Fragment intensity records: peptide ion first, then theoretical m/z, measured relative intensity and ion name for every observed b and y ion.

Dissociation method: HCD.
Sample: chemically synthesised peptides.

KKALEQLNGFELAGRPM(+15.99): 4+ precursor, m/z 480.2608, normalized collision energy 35
BEGIN PEAKS
129.102,49 = b2++
166.053,22 = y1
257.197,3 = b2
263.106,17 = y2
274.136,10 = y5++
328.194,2 = b9+++
330.679,5 = y6++
349.713,2 = b6++
406.255,3 = b7++
419.207,2 = y3
441.318,3 = b4
463.277,5 = b8++
476.229,85 = y4
491.788,25 = b9++
547.266,100 = y5
565.322,15 = b10++
570.361,4 = b5
629.843,27 = b11++
660.350,29 = y6
686.385,2 = b12++
789.392,5 = y7
811.504,3 = b7
925.547,2 = b8
982.568,4 = b9
1129.636,1 = b10
1258.679,1 = b11
END PEAKS

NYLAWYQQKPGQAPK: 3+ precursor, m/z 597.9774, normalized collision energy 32
BEGIN PEAKS
147.113,45 = y1
244.166,59 = y2
278.114,35 = b2
315.203,18 = y3
391.198,19 = b3
572.809,44 = y10++
597.336,100 = y6
648.314,26 = b5
665.849,52 = y11++
701.367,73 = y12++
725.430,28 = y7
757.909,54 = y13++
853.489,22 = y8
981.548,15 = y9
1144.611,19 = y10
END PEAKS

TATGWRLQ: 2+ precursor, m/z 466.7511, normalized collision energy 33
BEGIN PEAKS
147.076,14 = y1
173.092,59 = b2
260.160,9 = y2
274.140,3 = b3
301.674,2 = y4++
330.185,1 = y5++
331.161,1 = b4
380.709,1 = y6++
393.716,1 = b7++
416.262,23 = y3
517.241,1 = b5
602.341,39 = y4
659.362,82 = y5
673.342,3 = b6
760.410,100 = y6
786.426,1 = b7
831.447,10 = y7
END PEAKS

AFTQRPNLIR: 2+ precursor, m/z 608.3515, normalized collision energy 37
BEGIN PEAKS
175.119,100 = y1
219.113,32 = b2
288.203,9 = y2
306.695,3 = y5++
320.160,7 = b3
384.746,4 = y6++
401.287,6 = y3
408.212,3 = b7++
448.775,5 = y7++
464.754,5 = b8++
499.299,4 = y8++
515.330,3 = y4
572.833,5 = y9++
604.320,18 = b5
612.383,94 = y5
815.416,15 = b7
928.500,28 = b8
1041.584,19 = b9
END PEAKS

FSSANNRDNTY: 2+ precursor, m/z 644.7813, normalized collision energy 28
BEGIN PEAKS
182.081,29 = y1
235.108,42 = b2
283.129,29 = y2
322.140,5 = b3
393.177,2 = b4
397.172,2 = y3
446.699,1 = b8++
448.696,2 = y7++
484.215,1 = y8++
503.720,8 = b9++
507.220,2 = b5
527.731,8 = y9++
554.244,20 = b10++
571.247,7 = y10++
621.263,1 = b6
668.300,9 = y5
777.364,6 = b7
782.343,25 = y6
892.391,10 = b8
896.386,54 = y7
967.423,39 = y8
1006.434,29 = b9
1054.455,100 = y9
1107.481,14 = b10
1141.487,43 = y10
END PEAKS

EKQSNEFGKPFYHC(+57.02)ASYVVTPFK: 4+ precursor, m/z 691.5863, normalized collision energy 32
BEGIN PEAKS
147.113,27 = y1
258.145,11 = b2
294.181,19 = y2
386.203,11 = b3
391.234,100 = y3
492.282,44 = y4
531.588,9 = b13+++
572.613,9 = y14+++
573.283,8 = b10++
591.350,41 = y5
608.611,12 = b15+++
637.621,7 = b16+++
654.824,23 = y11++
683.341,23 = y17+++
690.419,34 = y6
791.704,7 = b20+++
793.381,17 = y20+++
796.878,12 = b13++
809.890,11 = y13++
836.067,8 = y21+++
853.482,21 = y7
858.416,88 = y14++
940.514,51 = y8
950.974,22 = y16++
1011.551,34 = y9
1024.509,8 = y17++
1037.460,6 = b17++
1171.582,19 = y10
END PEAKS

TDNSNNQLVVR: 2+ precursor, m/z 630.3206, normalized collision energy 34
BEGIN PEAKS
175.119,84 = y1
217.082,55 = b2
274.187,100 = y2
331.125,12 = b3
373.256,89 = y3
418.157,8 = b4
486.340,77 = y4
532.200,2 = b5
614.398,57 = y5
646.243,4 = b6
728.441,79 = y6
774.301,2 = b7
842.484,83 = y7
929.516,89 = y8
1043.559,60 = y9
1158.586,9 = y10
END PEAKS

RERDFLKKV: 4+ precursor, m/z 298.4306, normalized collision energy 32
BEGIN PEAKS
118.086,1 = y1
221.630,11 = b3++
246.181,7 = y2
279.143,100 = b4++
286.151,3 = b2
317.718,1 = y5++
352.677,6 = b5++
374.276,3 = y3
409.219,2 = b6++
473.267,3 = b7++
557.279,1 = b4
704.347,1 = b5
END PEAKS

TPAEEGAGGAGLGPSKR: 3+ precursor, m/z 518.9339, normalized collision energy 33
BEGIN PEAKS
175.119,48 = y1
199.108,35 = b2
270.145,20 = b3
272.664,36 = y5++
329.206,13 = y6++
357.716,19 = y7++
393.235,7 = y8++
399.187,8 = b4
450.257,17 = y10++
487.299,35 = y4
514.286,38 = y12++
544.320,100 = y5
578.807,38 = y13++
585.251,9 = b6
643.328,47 = y14++
678.847,54 = y15++
714.426,38 = y7
727.373,22 = y16++
770.332,17 = b9
898.390,10 = b11
899.506,18 = y10
END PEAKS

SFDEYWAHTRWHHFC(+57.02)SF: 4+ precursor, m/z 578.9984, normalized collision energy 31
BEGIN PEAKS
166.086,79 = y1
235.108,99 = b2
253.118,51 = y2
350.135,23 = b3
413.149,24 = y3
479.177,6 = b4
557.918,13 = y12+++
560.217,9 = y4
612.272,21 = y13+++
634.282,6 = b14+++
639.285,17 = y9++
687.625,12 = b15+++
693.629,43 = y15+++
697.276,36 = y5
707.815,49 = y10++
743.333,100 = y11++
836.373,92 = y12++
917.905,84 = y13++
982.426,6 = y14++
1039.939,5 = y15++
END PEAKS